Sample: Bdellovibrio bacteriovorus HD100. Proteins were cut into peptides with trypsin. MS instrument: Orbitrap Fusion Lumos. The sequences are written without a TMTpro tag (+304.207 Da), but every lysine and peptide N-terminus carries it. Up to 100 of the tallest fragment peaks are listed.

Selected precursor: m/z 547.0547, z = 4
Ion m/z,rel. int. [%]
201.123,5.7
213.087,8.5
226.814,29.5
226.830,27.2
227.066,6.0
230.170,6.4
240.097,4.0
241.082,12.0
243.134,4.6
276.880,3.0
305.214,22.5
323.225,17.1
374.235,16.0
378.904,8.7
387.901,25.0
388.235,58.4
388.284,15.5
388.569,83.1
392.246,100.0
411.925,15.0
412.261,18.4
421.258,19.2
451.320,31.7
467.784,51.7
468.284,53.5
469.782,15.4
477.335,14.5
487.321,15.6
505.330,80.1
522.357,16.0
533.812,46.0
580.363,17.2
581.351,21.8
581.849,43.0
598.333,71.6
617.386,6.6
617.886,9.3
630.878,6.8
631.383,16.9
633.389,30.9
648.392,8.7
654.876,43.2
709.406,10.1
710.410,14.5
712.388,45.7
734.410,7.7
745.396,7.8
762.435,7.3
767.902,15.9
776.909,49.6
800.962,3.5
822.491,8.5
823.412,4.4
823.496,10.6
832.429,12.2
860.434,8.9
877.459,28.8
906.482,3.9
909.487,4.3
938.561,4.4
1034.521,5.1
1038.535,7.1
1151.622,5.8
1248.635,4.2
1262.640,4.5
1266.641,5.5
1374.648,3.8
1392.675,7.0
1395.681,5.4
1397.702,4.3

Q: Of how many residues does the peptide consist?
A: 13 residues long.

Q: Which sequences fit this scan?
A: SIQEDLEQTETKR
ID confidence: very strong

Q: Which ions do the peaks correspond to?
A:
938.561 → y5
469.782 → y5++
533.812 → y6++
598.333 → y7++
654.876 → y8++
712.388 → y9++
776.909 → y10++
392.246 → b1
505.330 → b2
633.389 → b3
762.435 → b4
877.459 → b5
767.902 → y10-H2O++
832.429 → y11-NH3++
487.321 → b2-H2O
860.434 → b5-NH3
477.335 → a2
243.134 → internal-LE
305.214 → intact tag

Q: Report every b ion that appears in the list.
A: b1, b2, b3, b4 and b5.

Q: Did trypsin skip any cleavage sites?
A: 1 missed: after K12.